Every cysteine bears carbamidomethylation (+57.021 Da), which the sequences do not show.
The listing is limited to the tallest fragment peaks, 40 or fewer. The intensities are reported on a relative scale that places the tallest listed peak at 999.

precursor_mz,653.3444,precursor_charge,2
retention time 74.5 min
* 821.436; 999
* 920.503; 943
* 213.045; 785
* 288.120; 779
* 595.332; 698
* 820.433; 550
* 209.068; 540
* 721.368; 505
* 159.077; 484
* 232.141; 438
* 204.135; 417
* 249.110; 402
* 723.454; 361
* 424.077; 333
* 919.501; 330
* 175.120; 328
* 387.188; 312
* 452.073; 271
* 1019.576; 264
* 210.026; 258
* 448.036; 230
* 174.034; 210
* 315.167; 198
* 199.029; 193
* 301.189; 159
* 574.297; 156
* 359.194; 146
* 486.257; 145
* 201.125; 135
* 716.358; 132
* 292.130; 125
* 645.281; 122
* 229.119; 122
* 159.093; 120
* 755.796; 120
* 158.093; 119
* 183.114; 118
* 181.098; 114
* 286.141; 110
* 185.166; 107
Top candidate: TGEVVVFNLDGR
Match probability: 0.99
PTMs: none; Formula: C57H92N16O19; Precursor error: +1.4 ppm; Intensity explained: 34%; Bond coverage: 8 of 11; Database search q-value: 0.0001; Protein match: Signal peptidase complex catalytic subunit SEC11 (CHLRE_09g406800v5, A0A2K3DFC2); Position in protein: 80-91; Taxon: Chlamydomonas reinhardtii
Peaks accounted for: y1 at 175.120, y2 at 232.141, y5 at 574.297, y6 at 721.368, y7 at 820.433, y8 at 919.501, b2 at 159.077, b3 at 288.120, b4 at 387.188, b5 at 486.257, y1-NH3 at 158.093, a4 at 359.194, internal GEV at 286.141

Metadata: Species: Chlamydomonas reinhardtii. Peptides were generated by digestion with trypsin. Data acquired on Orbitrap Exploris 480.